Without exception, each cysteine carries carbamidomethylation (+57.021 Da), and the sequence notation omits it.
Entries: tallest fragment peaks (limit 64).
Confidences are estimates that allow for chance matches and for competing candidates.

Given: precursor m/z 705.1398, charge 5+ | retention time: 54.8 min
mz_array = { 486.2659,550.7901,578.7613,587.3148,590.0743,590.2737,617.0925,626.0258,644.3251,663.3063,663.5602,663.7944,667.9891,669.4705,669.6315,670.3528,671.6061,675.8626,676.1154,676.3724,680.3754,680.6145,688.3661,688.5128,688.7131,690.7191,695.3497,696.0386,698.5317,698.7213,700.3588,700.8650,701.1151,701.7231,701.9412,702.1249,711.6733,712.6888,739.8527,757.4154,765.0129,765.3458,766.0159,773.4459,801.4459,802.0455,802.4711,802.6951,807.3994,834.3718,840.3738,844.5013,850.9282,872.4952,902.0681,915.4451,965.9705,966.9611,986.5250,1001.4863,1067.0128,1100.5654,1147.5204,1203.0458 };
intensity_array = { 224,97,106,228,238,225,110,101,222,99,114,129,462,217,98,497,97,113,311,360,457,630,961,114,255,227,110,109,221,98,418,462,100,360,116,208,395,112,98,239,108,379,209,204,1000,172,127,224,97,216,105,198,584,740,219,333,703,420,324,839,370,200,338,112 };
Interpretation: SREITTLANNQCMATESVDHELGRCTNSVVK via the M+1 peak
Estimated confidence: 0.90
Other contenders: none close
Formula: C141H238N46O53S3
Theoretical neutral mass: 3519.6505 Da
Intensity explained: 56%
Source protein: Histone-lysine N-methyltransferase EHMT1 (EHMT1, Q9H9B1)
Residues: 529-559
Neutral mass: 3520.663 Da (M+1 peak)
Stretches of unproven order: S1-I4, S17-D19, H20-L22, G23-R24, C25-K31
Peaks accounted for: {"486.2659": "b4", "550.7901": "b10++", "587.3148": "b5", "644.3251": "y17+++", "667.9891": "y18+++", "670.3528": "b6-H2O", "688.3661": "b6", "700.3588": "y12++", "700.8650": "y12++ iso1", "711.6733": "y19+++", "765.0129": "y20+++", "765.3458": "y20+++ iso1", "773.4459": "a7", "801.4459": "b7", "807.3994": "y7", "834.3718": "b22+++", "850.9282": "y15++", "872.4952": "b8", "915.4451": "y16++", "965.9705": "y17++", "986.5250": "b9", "1001.4863": "y18++", "1067.0128": "y19++", "1100.5654": "b10"}

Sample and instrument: Origin (species): Homo sapiens. Sample conditions: strain: U2OS; treatment: hydroxyurea; time: 2 h; extract: His10-SUMO-2 conjugate purification (denaturing). Proteins were digested with trypsin. Fragmentation was done with HCD.